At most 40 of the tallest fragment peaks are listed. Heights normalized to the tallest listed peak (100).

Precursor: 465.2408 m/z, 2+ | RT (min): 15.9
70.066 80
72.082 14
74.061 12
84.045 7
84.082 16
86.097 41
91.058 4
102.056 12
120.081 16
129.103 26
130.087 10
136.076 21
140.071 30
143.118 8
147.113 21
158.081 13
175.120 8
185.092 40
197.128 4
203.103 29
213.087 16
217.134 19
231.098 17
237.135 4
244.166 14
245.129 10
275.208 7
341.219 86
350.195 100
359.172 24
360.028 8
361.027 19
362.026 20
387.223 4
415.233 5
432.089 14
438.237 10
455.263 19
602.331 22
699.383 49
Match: ETPFNPPK
Certainty: 99%
Alternative assignments: none close
PTMs: none; Chemical formula: C43H64N10O13; Theoretical neutral mass: 928.4654 Da; Mass error: +1.7 ppm; Explained intensity: 70%; Bonds covered: 6 of 7; Precursor neutral mass: 928.467 Da
Fragment assignments: 70.066 imm P, 74.061 imm T, 84.045 imm E-H2O, 84.082 imm K-NH3, 102.056 a1, 120.081 imm F, 129.103 y1-H2O, 130.087 y1-NH3, 147.113 y1, 203.103 a2, 213.087 b2-H2O, 217.134 int(PF-CO), 231.098 b2, 244.166 y2, 245.129 int(PF), 341.219 y3, 350.195 y6²⁺, 359.172 int(PFN), 438.237 y4-NH3, 455.263 y4, 602.331 y5, 699.383 y6

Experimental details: Derived from Homo sapiens. Conditions of this sample: run type: fraction series; strain: MHCC97H; material: cells; health: hepatocellular carcinoma; method: Q Exactive, data-dependent LC-MS/MS; fraction: fraction 22. Fragmented using HCD.